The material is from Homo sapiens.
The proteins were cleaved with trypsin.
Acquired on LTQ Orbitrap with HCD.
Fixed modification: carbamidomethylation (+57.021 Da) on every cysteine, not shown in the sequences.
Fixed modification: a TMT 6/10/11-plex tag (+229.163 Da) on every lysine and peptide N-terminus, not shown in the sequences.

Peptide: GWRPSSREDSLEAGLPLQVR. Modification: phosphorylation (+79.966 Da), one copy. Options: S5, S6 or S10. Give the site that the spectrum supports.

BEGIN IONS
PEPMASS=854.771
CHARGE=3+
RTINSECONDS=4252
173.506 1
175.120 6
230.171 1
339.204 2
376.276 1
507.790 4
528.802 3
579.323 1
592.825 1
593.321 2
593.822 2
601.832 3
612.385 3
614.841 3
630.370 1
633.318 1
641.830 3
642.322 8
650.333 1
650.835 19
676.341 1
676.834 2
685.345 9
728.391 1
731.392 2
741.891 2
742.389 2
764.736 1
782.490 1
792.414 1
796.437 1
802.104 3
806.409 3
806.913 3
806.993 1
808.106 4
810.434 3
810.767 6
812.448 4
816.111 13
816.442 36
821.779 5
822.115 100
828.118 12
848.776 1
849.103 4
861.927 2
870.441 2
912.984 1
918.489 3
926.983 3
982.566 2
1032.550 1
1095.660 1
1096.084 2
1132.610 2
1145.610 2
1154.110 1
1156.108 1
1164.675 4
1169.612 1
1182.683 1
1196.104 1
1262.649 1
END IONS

GWRPSSREDS[Phospho]LEAGLPLQVR, with S10 as the site. b(7)++ at 528.802, b(8)++ at 593.321 and b(9)++ at 650.835: consistent with S10, not with S6. Looking at b(7)++ at 528.802, b(8)++ at 593.321 and b(9)++ at 650.835, the match is with S10, not with S5.

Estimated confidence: 99%
Peak annotations:
| m/z | ion |
|---|---|
| 175.120 | y(1) |
| 230.171 | tag ion |
| 339.204 | int. PLQ |
| 528.802 | b(7)++ |
| 593.321 | b(8)++ |
| 593.822 | b(8)++ isotope |
| 612.385 | y(5) |
| 641.830 | b(9)-H2O++ |
| 642.322 | b(9)-NH3++ |
| 650.835 | b(9)++ |
| 685.345 | b(10)-H3PO4++ |
| 741.891 | b(11)-H3PO4++ |
| 742.389 | b(11)-H3PO4++ isotope |
| 782.490 | y(7) |
| 796.437 | b(5)-NH3 |
| 806.409 | b(12)-H3PO4++ |
| 806.913 | b(12)-H3PO4++ isotope |
| 822.115 | precursor-H3PO4+++ |
| 848.776 | precursor-H2O+++ |
| 849.103 | precursor-NH3+++ |
| 870.441 | b(14)-H3PO4++ |
| 918.489 | y(17)-H3PO4++ |
| 926.983 | b(15)-H3PO4++ |
| 982.566 | y(9) |
| 1095.660 | y(10) |
| 1096.084 | b(18)-H3PO4++ |
| 1145.610 | b(19)-H3PO4++ |
| 1164.675 | y(11)-H3PO4 |
| 1262.649 | y(11) |